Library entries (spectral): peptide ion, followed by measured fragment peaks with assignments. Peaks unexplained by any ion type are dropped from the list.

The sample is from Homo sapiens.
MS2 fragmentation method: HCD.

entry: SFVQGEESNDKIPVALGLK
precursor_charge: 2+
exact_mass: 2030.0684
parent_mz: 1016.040
peak_mz: [101.071,102.055,120.081,129.102,130.086,147.113,169.133,197.129,207.112,228.133,235.107,260.197,268.164,315.130,317.218,334.175,358.170,430.301,438.272,501.339,551.353,600.401,697.459,785.425,810.540,840.941,938.643,1334.625]
intensity: [11,5,22,42,19,28,11,11,60,19,78,11,18,5,29,17,3,18,11,27,10,4,100,5,12,10,5,15]
ion: ["Q immonium","E immonium","F immonium","y1-H2O","y1-NH3","y1","internal PV-CO","internal PV","a2","internal VQ","b2","y2","internal PVA","internal QGE","y3","b3","internal NDK","y4","internal PVALG","y5","internal PVALGL","y6","y7","y15++","y8","y16-NH3++","y9","b12"]
Match probability: 99%

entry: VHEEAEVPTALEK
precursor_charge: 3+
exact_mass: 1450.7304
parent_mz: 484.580
peak_mz: [110.071,129.102,130.086,147.113,155.082,171.113,173.092,181.097,185.128,199.108,201.087,209.140,237.134,243.132,249.099,252.135,258.144,267.109,270.145,276.155,286.175,312.118,329.692,330.131,348.163,366.177,378.141,383.230,389.239,396.152,415.220,460.277,467.188,495.223,512.271,538.265,543.317,548.247,561.324,566.257,640.365,658.376,667.302,677.288,695.299,757.446,794.369]
intensity: [11,15,8,14,2,11,6,10,5,9,7,2,31,4,2,17,16,13,22,11,2,2,67,3,4,16,7,11,14,5,2,24,6,11,13,6,4,4,30,33,16,100,15,8,88,2,6]
ion: ["H immonium","y1-H2O","y1-NH3","y1","internal TA-H2O","internal PT-CO","internal TA","internal PT-H2O","internal AL","internal PT","internal EA","a2","b2","internal LE","internal HE-H2O","internal PTA-H2O","y2-H2O","internal HE","internal PTA","y2","internal TAL","internal EEA-H2O","y6++","internal EEA","b3-H2O","b3","internal HEE-H2O","internal PTAL","y3","internal HEE","internal TALE","y4","internal HEEA","b4","internal PTALE","a5","y5-H2O","b5-H2O","y5","b5","y6-H2O","y6","a6","b6-H2O","b6","y7","b7"]
Match probability: 90%

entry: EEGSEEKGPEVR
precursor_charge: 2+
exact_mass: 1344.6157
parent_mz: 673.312
peak_mz: [175.118,231.096,241.080,259.090,274.186,298.103,385.134,500.282,514.174,515.757,544.271,557.301,608.791,664.307,685.395,814.444,943.472,1072.429,1087.536]
intensity: [29,12,13,6,42,2,14,13,3,4,37,78,17,100,28,20,17,6,23]
ion: ["y1","a2","b2-H2O","b2","y2","b3-H2O","b4-H2O","y4","b5-H2O","y9++","y10++","y5","y11++","precursor-H2O++","y6","y7","y8","b10","y10"]
Match probability: 99%

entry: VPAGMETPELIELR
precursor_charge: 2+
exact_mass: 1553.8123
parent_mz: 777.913
peak_mz: [102.055,104.053,141.102,169.097,169.133,175.119,197.128,199.109,226.119,227.103,288.203,340.188,357.160,417.246,486.205,643.414,869.509,970.552,1099.602,1287.655,1358.689]
intensity: [7,8,50,39,47,25,46,8,78,24,44,11,26,11,10,16,100,44,46,47,32]
ion: ["E immonium","M immonium","internal PA-CO","internal PA","a2","y1","b2","internal TP","internal PAG","internal PE","y2","internal PEL","internal PAGM","y3","internal PAGME","y5","y7","y8","y9","y11","y12"]
Match probability: 99%